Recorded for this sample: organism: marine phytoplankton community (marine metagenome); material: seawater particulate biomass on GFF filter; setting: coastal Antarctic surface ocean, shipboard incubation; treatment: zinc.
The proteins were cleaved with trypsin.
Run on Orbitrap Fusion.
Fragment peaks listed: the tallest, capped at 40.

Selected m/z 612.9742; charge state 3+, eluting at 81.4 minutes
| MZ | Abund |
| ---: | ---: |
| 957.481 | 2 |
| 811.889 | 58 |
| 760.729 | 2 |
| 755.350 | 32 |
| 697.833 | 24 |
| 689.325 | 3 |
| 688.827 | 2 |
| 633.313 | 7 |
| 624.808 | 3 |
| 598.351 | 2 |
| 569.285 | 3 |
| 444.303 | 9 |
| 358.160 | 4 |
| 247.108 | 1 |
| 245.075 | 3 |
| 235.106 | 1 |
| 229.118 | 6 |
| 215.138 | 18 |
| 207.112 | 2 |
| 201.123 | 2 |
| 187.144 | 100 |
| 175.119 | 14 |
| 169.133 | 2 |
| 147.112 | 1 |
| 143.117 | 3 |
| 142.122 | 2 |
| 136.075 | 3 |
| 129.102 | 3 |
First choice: TIIDEQYQTEGDLRR - 0.99
Molecular formula: C77H125N23O29; Backbone bonds with an ion: 7 of 14; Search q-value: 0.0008; Observed mass: 1835.901 Da; Residues whose order the peaks leave open: T1-I2, Y7-D12, L13-R14
Annotated peaks:
y1: 175.119
y3: 444.303
y9 2+: 569.285
y10 2+: 633.313
y11 2+: 697.833
y12 2+: 755.350
y13 2+: 811.889
b2: 215.138
y11-H2O 2+: 688.827
y11-NH3 2+: 689.325
a2: 187.144
int ID-CO: 201.123
int ID: 229.118
int DE: 245.075
int IDE: 358.160
immonium Y: 136.075